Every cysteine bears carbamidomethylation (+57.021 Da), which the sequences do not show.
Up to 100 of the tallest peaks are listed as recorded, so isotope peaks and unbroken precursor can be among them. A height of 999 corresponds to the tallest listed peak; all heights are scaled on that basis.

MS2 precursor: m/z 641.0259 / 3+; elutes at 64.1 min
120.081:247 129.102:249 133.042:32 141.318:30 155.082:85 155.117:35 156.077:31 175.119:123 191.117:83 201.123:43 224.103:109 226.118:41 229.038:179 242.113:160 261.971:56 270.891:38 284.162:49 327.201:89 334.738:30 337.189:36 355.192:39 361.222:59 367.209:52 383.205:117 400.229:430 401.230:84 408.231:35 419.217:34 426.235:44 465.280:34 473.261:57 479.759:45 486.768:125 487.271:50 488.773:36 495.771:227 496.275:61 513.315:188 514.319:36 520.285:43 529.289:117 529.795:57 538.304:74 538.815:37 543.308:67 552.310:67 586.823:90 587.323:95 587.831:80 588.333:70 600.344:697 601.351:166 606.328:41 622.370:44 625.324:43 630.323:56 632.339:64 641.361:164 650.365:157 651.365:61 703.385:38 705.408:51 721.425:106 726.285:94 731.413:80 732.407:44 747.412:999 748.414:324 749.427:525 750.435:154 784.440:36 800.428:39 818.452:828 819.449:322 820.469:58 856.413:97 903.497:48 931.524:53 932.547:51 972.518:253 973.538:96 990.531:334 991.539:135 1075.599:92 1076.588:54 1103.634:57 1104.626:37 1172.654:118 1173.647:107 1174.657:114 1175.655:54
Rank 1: KTHPSVVPGSIAFSLPQR
Match confidence: 0.99
Alternatives: -
Modifications: none; Molecular formula: C87H141N25O24; Calculated mass: 1920.0581 Da; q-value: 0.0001; Taxon: Homo sapiens; Measured neutral mass: 1920.056 Da; Order not fixed by the main ion series: K1-H3, P4-V6, P16-Q17
Assigned peaks: y6 = 747.412; y7 = 818.452; y5 = 600.344; b7 = 749.427; y3 = 400.229; b10 = 990.531; y6 iso1 = 748.414; y7 iso1 = 819.449; b10-H2O = 972.518; Imm-F = 120.081; b10++ = 495.771; y4 = 513.315; y5 iso1 = 601.351; int(PGS) = 242.113; b6 = 650.365; b7 iso1 = 750.435; b10 iso1 = 991.539; b10-H2O++ = 486.768; y1 = 175.119; y11 = 1172.654; y10-H2O++ = 529.289; y3-NH3 = 383.205; b12 = 1174.657; int(PGS-H2O) = 224.103; y11++ iso1 = 587.323; y10 = 1075.599; y11++ = 586.823; int(PG) = 155.082; y3 iso1 = 401.230; b7-H2O = 731.413; y10++ = 538.304; b11-H2O++ = 543.308; b11++ = 552.310; b6-H2O = 632.339; b10++ iso1 = 496.275; b6 iso1 = 651.365; b11 = 1103.634; y10-H2O++ iso1 = 529.795; b12 iso1 = 1175.655; y8 = 931.524; b3 = 367.209; b10-H2O++ iso1 = 487.271; int(PSV) = 284.162; b9 = 903.497; b7-NH3 = 732.407; int(SLPQ) = 426.235; a6 = 622.370; int(SI) = 201.123; int(PQ) = 226.118; y7-H2O = 800.428; y4 iso1 = 514.319

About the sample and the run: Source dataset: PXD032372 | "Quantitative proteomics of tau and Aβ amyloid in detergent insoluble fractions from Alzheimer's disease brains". Sample: Homo sapiens. Sample details: material: frontal cortex; clinical group: Alzheimer's disease. Protein cleavage by Lys-N. The fragmentation method was HCD, and the measurements were made on Orbitrap Eclipse.